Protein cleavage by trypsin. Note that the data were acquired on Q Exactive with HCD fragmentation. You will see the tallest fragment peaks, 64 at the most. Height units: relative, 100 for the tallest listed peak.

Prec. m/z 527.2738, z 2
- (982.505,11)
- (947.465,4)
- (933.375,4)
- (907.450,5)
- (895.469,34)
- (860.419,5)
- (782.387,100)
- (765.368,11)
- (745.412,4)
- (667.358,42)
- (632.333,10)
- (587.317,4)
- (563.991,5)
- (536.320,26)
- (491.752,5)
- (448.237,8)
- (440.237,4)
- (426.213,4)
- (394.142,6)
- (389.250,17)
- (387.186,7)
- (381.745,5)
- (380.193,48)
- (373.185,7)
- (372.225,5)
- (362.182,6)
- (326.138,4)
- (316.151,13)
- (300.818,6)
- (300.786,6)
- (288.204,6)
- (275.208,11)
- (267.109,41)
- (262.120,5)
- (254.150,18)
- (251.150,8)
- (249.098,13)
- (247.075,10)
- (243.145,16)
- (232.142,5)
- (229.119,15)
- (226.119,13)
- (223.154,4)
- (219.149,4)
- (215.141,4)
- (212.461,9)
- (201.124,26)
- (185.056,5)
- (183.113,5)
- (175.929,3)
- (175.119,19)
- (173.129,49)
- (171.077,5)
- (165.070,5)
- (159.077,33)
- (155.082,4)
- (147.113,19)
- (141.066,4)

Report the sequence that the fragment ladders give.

The precursor is at m/z 527.2738, its charge is 2+, and its neutral mass is 1052.533 Da.

y ladder (C-terminus first), start = water + proton (19.018):
y1 147.113: +128.095 = K
y2 275.208: +128.095 = K
y3 389.250: +114.042 = N
y4 536.320: +147.070 = F
y5 667.358: +131.038 = M
y6 782.387: +115.029 = D
y7 895.469: +113.082 = L/I
y8 982.505: +87.036 = S
What remains between the final y ion and the whole peptide (MH+)? 71.04 = A

b ions read from the N-terminal end; the starting point is a proton (1.007):
b2 159.077: +158.070 = a gap, perhaps A + S, or G + T
b4 387.186: +228.109 = a gap, perhaps D + L/I, or E + V, or M + P

Calculated mass 1052.532 Da; matched peptide ASLDMFNKK. The steps do not tell L from I, so the letters chosen there are not shown by the ladders.

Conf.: 99%
Peak identities: 147.113 [y1], 275.208 [y2], 389.250 [y3], 536.320 [y4], 667.358 [y5], 782.387 [y6], 895.469 [y7], 448.237 [y7(2+)], 982.505 [y8], 491.752 [y8(2+)], 159.077 [b2], 387.186 [b4], 372.225 [y3-NH3], 765.368 [y6-NH3], 141.066 [b2-H2O], 254.150 [b3-H2O], 173.129 [SL-CO internal], 183.113 [SL-H2O internal], 201.124 [SL internal], 229.119 [LD internal], 243.145 [NK internal], 247.075 [DM internal], 262.120 [FN internal], 316.151 [SLD internal], 394.142 [DMF internal]